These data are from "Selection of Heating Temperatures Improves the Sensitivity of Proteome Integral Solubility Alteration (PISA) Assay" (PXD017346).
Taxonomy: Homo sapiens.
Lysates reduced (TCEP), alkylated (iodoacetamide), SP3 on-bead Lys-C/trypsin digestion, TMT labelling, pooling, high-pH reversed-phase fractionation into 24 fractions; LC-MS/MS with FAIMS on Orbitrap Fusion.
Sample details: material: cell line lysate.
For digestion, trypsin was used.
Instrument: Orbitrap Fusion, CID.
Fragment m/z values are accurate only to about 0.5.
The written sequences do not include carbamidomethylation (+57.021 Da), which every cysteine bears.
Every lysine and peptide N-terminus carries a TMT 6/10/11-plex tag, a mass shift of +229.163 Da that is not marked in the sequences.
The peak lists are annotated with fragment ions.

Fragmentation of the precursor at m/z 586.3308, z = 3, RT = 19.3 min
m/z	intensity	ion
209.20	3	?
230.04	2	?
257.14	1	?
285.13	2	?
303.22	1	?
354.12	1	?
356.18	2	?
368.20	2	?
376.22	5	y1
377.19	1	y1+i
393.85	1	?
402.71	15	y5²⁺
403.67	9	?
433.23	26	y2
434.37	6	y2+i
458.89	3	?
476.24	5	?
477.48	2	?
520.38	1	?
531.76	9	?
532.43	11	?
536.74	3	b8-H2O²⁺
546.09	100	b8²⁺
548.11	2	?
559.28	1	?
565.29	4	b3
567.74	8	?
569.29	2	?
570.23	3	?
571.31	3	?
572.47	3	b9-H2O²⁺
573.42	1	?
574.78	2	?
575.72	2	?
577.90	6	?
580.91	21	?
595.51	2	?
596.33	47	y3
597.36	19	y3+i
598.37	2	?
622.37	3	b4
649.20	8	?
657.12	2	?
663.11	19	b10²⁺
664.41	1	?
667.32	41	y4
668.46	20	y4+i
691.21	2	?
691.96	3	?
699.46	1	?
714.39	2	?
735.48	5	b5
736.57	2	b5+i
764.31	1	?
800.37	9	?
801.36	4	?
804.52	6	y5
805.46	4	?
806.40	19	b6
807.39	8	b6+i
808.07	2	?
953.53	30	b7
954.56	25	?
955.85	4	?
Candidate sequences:
  TYAGLAFHAYGK: 99%
Modified residues: only the fixed ones | Calculated monoisotopic mass: 1755.9714 Da | Mass error: -0.5 ppm | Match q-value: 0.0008 | Source protein: Solute carrier family 38 member 10 (SLC38A10, Q9HBR0) | Location: 68-79